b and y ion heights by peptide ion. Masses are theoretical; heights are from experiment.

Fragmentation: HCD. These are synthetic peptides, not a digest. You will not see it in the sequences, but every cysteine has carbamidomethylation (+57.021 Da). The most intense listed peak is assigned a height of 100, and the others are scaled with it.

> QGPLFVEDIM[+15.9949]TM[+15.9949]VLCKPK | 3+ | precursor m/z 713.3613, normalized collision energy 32
mass:147.11, y:36, label:y1
mass:186.09, y:31, label:b2
mass:244.17, y:100, label:y2
mass:283.14, y:10, label:b3
mass:372.26, y:28, label:y3
mass:496.77, y:18, label:y8++
mass:532.29, y:27, label:y4
mass:645.38, y:49, label:y5
mass:684.34, y:17, label:y11++
mass:744.44, y:33, label:y6
mass:748.86, y:24, label:y12++
mass:798.40, y:50, label:y13++
mass:871.93, y:47, label:y14++
mass:886.43, y:14, label:b8
mass:891.48, y:20, label:y7
mass:992.53, y:49, label:y8
mass:999.51, y:13, label:b9
mass:1005.51, y:13, label:y17++
mass:1139.56, y:27, label:y9
mass:1496.72, y:11, label:y12

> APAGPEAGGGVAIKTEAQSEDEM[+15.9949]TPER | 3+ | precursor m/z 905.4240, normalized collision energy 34
mass:169.10, y:100, label:b2
mass:175.12, y:49, label:y1
mass:240.13, y:21, label:b3
mass:297.16, y:23, label:b4
mass:401.21, y:87, label:y3
mass:502.26, y:41, label:y4
mass:523.25, y:37, label:b6
mass:649.30, y:22, label:y5
mass:765.35, y:48, label:b10
mass:778.34, y:49, label:y6
mass:833.86, y:18, label:y14++
mass:893.37, y:43, label:y7
mass:1022.41, y:29, label:y8
mass:1109.44, y:76, label:y9
mass:1157.53, y:43, label:b24++
mass:1161.03, y:14, label:y22++
mass:1237.50, y:34, label:y10
mass:1308.54, y:54, label:y11
mass:1437.58, y:28, label:y12
mass:1538.63, y:47, label:y13
mass:1666.72, y:14, label:y14

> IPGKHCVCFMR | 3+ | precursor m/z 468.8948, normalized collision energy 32
mass:175.12, y:19, label:y1
mass:211.14, y:3, label:b2
mass:306.16, y:4, label:y2
mass:347.18, y:1, label:b6++
mass:436.68, y:1, label:y6++
mass:453.23, y:10, label:y3
mass:505.21, y:55, label:y7++
mass:569.26, y:11, label:y8++
mass:597.77, y:51, label:y9++
mass:613.26, y:39, label:y4
mass:646.30, y:100, label:y10++
mass:712.33, y:21, label:y5
mass:872.36, y:46, label:y6
mass:1009.42, y:33, label:y7
mass:1194.53, y:3, label:y9

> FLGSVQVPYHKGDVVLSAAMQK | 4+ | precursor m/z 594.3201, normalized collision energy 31
mass:136.08, y:18, label:imm Y
mass:147.11, y:30, label:y1
mass:261.16, y:41, label:b2
mass:275.17, y:8, label:y2
mass:318.18, y:5, label:b3
mass:374.70, y:4, label:y7++
mass:405.21, y:5, label:b4
mass:406.21, y:14, label:y3
mass:477.25, y:21, label:y4
mass:504.28, y:5, label:b5
mass:548.29, y:25, label:y5
mass:548.62, y:4, label:y15+++
mass:632.34, y:13, label:b6
mass:633.34, y:5, label:b18+++
mass:635.32, y:72, label:y6
mass:686.37, y:7, label:y19+++
mass:692.37, y:14, label:y13++
mass:705.37, y:18, label:y20+++
mass:714.87, y:6, label:b13++
mass:731.41, y:6, label:b7
mass:748.40, y:52, label:y7
mass:773.91, y:7, label:y14++
mass:813.94, y:15, label:b15++
mass:822.43, y:100, label:y15++
mass:847.47, y:10, label:y8
mass:871.97, y:26, label:y16++
mass:936.00, y:13, label:y17++
mass:1118.59, y:8, label:y11

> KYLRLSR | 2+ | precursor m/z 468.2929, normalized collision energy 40
mass:175.12, y:100, label:y1
mass:262.15, y:7, label:y2
mass:292.17, y:4, label:b2
mass:322.71, y:8, label:y5++
mass:375.24, y:20, label:y3
mass:404.25, y:15, label:y6++
mass:405.25, y:2, label:b3
mass:561.35, y:7, label:b4
mass:644.42, y:4, label:y5
mass:761.47, y:5, label:b6
mass:807.48, y:4, label:y6

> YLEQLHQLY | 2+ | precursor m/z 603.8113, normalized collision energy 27
mass:182.08, y:36, label:y1
mass:277.15, y:57, label:b2
mass:295.17, y:9, label:y2
mass:392.70, y:1, label:b6++
mass:401.22, y:2, label:y6++
mass:406.20, y:12, label:b3
mass:423.22, y:6, label:y3
mass:456.73, y:27, label:b7++
mass:513.27, y:9, label:b8++
mass:522.28, y:4, label:y8++
mass:534.26, y:6, label:b4
mass:560.28, y:27, label:y4
mass:647.34, y:4, label:b5
mass:673.37, y:16, label:y5
mass:784.40, y:18, label:b6
mass:801.43, y:23, label:y6
mass:912.46, y:47, label:b7
mass:930.47, y:100, label:y7
mass:1025.54, y:19, label:b8
mass:1043.55, y:25, label:y8

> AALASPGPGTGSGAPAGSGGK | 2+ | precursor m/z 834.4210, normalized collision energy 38
mass:143.08, y:9, label:b2
mass:147.11, y:5, label:y1
mass:204.13, y:7, label:y2
mass:256.17, y:40, label:b3
mass:261.16, y:15, label:y3
mass:327.20, y:8, label:b4
mass:348.19, y:11, label:y4
mass:405.21, y:22, label:y5
mass:414.23, y:3, label:b5
mass:476.25, y:8, label:y6
mass:550.77, y:21, label:y14++
mass:573.30, y:100, label:y7
mass:579.28, y:7, label:y15++
mass:627.81, y:18, label:y16++
mass:644.34, y:11, label:y8
mass:671.32, y:3, label:y17++
mass:701.36, y:15, label:y9
mass:788.39, y:12, label:y10
mass:845.41, y:23, label:y11
mass:946.46, y:10, label:y12
mass:1003.48, y:10, label:y13
mass:1100.53, y:15, label:y14
mass:1157.55, y:13, label:y15
mass:1254.61, y:23, label:y16
mass:1341.64, y:2, label:y17

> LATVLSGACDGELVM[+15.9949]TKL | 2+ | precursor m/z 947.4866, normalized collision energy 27
mass:185.13, y:9, label:b2
mass:260.20, y:23, label:y2
mass:286.18, y:34, label:b3
mass:361.24, y:26, label:y3
mass:385.24, y:57, label:b4
mass:498.33, y:31, label:b5
mass:508.28, y:92, label:y4
mass:585.36, y:14, label:b6
mass:607.35, y:34, label:y5
mass:642.38, y:7, label:b7
mass:698.83, y:7, label:y13++
mass:713.42, y:9, label:b8
mass:720.43, y:26, label:y6
mass:755.37, y:21, label:y14++
mass:804.90, y:12, label:y15++
mass:849.48, y:5, label:y7
mass:855.43, y:16, label:y16++
mass:873.45, y:6, label:b9
mass:881.94, y:2, label:b17++
mass:890.94, y:1, label:y17++
mass:906.50, y:32, label:y8
mass:988.48, y:8, label:b10
mass:1021.52, y:19, label:y9
mass:1045.50, y:1, label:b11
mass:1174.54, y:11, label:b12
mass:1181.55, y:45, label:y10
mass:1252.59, y:23, label:y11
mass:1287.62, y:9, label:b13
mass:1309.61, y:72, label:y12
mass:1386.69, y:10, label:b14
mass:1396.64, y:100, label:y13
mass:1509.73, y:38, label:y14
mass:1533.73, y:4, label:b15
mass:1608.80, y:2, label:y15

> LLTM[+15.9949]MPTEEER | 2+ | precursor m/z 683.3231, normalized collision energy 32
mass:175.12, y:9, label:y1
mass:227.18, y:18, label:b2
mass:304.16, y:10, label:y2
mass:328.22, y:10, label:b3
mass:380.68, y:5, label:y6++
mass:433.20, y:5, label:y3
mass:446.20, y:2, label:y7++
mass:475.26, y:2, label:b4
mass:519.72, y:2, label:y8++
mass:562.25, y:3, label:y4
mass:570.24, y:4, label:y9++
mass:606.30, y:1, label:b5
mass:626.78, y:1, label:y10++
mass:663.29, y:5, label:y5
mass:760.35, y:100, label:y6
mass:891.39, y:26, label:y7
mass:1038.42, y:10, label:y8
mass:1139.47, y:16, label:y9
mass:1252.55, y:1, label:y10

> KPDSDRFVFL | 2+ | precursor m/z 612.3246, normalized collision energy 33
mass:132.10, y:3, label:y1
mass:226.15, y:6, label:b2
mass:279.17, y:10, label:y2
mass:341.18, y:2, label:b3
mass:350.17, y:1, label:b6++
mass:423.71, y:2, label:b7++
mass:473.24, y:8, label:b8++
mass:543.24, y:1, label:b5
mass:546.78, y:8, label:b9++
mass:548.28, y:7, label:y9++
mass:681.41, y:8, label:y5
mass:699.34, y:1, label:b6
mass:796.44, y:2, label:y6
mass:846.41, y:1, label:b7
mass:883.47, y:26, label:y7
mass:945.48, y:5, label:b8
mass:998.49, y:27, label:y8
mass:1092.55, y:1, label:b9
mass:1095.55, y:100, label:y9

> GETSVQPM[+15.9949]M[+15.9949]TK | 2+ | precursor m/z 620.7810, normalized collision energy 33
mass:147.11, y:6, label:y1
mass:187.07, y:35, label:b2
mass:248.16, y:5, label:y2
mass:288.12, y:14, label:b3
mass:395.20, y:5, label:y3
mass:474.22, y:5, label:b5
mass:602.28, y:8, label:b6
mass:639.28, y:100, label:y5
mass:767.34, y:19, label:y6
mass:866.41, y:14, label:y7
mass:953.44, y:11, label:y8
mass:1054.49, y:3, label:y9

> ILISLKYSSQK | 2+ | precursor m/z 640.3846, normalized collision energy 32
mass:147.11, y:12, label:y1
mass:227.18, y:100, label:b2
mass:275.17, y:3, label:y2
mass:340.26, y:8, label:b3
mass:362.20, y:7, label:y3
mass:370.70, y:2, label:y6++
mass:427.24, y:3, label:y7++
mass:427.29, y:9, label:b4
mass:449.24, y:16, label:y4
mass:470.76, y:26, label:y8++
mass:527.30, y:68, label:y9++
mass:540.38, y:2, label:b5
mass:583.84, y:42, label:y10++
mass:612.30, y:35, label:y5
mass:668.47, y:1, label:b6
mass:740.39, y:33, label:y6
mass:831.53, y:4, label:b7
mass:853.48, y:22, label:y7
mass:918.57, y:2, label:b8
mass:940.51, y:83, label:y8
mass:1005.60, y:2, label:b9
mass:1053.59, y:70, label:y9
mass:1133.66, y:2, label:b10
mass:1166.68, y:7, label:y10

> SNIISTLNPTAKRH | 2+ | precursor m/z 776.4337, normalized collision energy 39
mass:156.08, y:10, label:y1
mass:202.08, y:100, label:b2
mass:312.18, y:3, label:y2
mass:315.17, y:30, label:b3
mass:412.23, y:1, label:y7++
mass:428.25, y:3, label:b4
mass:440.27, y:2, label:y3
mass:511.31, y:3, label:y4
mass:519.30, y:1, label:y9++
mass:612.36, y:2, label:y5
mass:619.35, y:1, label:y11++
mass:709.41, y:19, label:y6
mass:823.45, y:12, label:y7
mass:936.54, y:8, label:y8
mass:1037.59, y:8, label:y9
mass:1124.62, y:24, label:y10
mass:1237.70, y:10, label:y11

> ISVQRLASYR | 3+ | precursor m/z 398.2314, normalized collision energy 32
mass:175.12, y:8, label:y1
mass:201.12, y:3, label:b2
mass:292.68, y:1, label:b5++
mass:305.17, y:1, label:y5++
mass:338.18, y:1, label:y2
mass:383.22, y:1, label:y6++
mass:425.21, y:3, label:y3
mass:447.25, y:7, label:y7++
mass:496.25, y:5, label:y4
mass:496.79, y:25, label:y8++
mass:509.79, y:1, label:b9++
mass:540.30, y:100, label:y9++
mass:584.35, y:1, label:b5
mass:609.34, y:5, label:y5
mass:765.44, y:1, label:y6
mass:893.50, y:1, label:y7